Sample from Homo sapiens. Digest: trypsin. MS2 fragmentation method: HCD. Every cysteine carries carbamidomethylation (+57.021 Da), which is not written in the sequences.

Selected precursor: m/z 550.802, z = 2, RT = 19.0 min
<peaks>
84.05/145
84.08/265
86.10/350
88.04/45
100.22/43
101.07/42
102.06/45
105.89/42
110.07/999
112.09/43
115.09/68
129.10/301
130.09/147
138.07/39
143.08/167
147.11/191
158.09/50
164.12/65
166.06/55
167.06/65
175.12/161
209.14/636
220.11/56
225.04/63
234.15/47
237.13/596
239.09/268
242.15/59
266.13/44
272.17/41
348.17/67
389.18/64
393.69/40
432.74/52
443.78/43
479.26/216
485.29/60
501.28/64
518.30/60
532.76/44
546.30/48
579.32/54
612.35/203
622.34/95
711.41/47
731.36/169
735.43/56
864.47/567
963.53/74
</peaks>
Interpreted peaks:
175.12 y_1 +R
272.17 y_2 +P
485.29 y_4 +VN
622.34 y_5 +H
735.43 y_6 +L
864.47 y_7 +E
432.74 y_7++
963.53 y_8 +V
237.13 b_2 +HV
479.26 b_4 +EL
158.09 y_1-NH3
348.17 b_3-H2O
209.14 a_2
84.05 imm E-H2O
86.10 imm L/I
102.06 imm E
110.07 imm H
112.09 imm R-NH3
Proposed peptide: HVELHVNPR
Match probability: 99%
Formula: C48H77N17O13
Share of listed intensity explained: 59%
Source protein: RE1-silencing transcription factor (REST, Q13127)
Taxon: Homo sapiens
Observed mass: 1099.589 Da